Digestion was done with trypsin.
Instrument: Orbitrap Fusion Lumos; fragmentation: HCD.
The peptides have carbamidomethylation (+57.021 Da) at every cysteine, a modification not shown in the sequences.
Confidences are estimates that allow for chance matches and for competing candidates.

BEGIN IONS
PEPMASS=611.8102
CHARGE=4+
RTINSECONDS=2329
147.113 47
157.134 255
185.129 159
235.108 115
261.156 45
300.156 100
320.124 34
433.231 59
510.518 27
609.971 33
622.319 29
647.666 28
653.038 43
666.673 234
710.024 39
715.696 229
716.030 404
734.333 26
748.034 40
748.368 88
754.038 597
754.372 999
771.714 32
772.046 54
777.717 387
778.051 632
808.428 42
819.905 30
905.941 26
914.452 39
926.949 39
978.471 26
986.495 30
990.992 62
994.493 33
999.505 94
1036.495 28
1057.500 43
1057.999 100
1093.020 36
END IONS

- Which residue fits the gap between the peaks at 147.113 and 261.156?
  The gap is 114.043, which matches asparagine (N), residue mass 114.043.

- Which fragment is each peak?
  y(19)+++ iso1 754.372; y(20)+++ iso1 778.051; y(19)+++ 754.038; y(18)+++ iso1 716.030; y(20)+++ 777.717; a(2) 157.134; y(17)+++ 666.673; y(18)+++ 715.696; b(2) 185.129; b(3) 300.156; y(17)++ 999.505; y(17)-NH3++ 990.992; y(7)++ 433.231; y(1) 147.113; y(2) 261.156; y(15)++ 914.452; internal-DFG 320.124; y(8) 994.493; y(15)+++ 609.971; y(5) 622.319; y(16)+++ 647.666; y(15)-NH3++ 905.941

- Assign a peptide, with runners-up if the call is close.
  * LADFGLARLYNSEESRPYTNK, very strong, 99%

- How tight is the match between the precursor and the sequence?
  A theoretical m/z of 611.8106 puts the error at -0.6 ppm.

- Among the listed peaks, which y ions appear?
  y1, y2, y5, y7, y8, y15, y16, y17, y18, y19 and y20.

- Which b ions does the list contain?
  b2 and b3.

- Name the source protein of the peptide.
  Cyclin-dependent kinase 12 (CDK12, Q9NYV4, Homo sapiens), residues 875 to 895 (other genes whose proteins hold it: 1).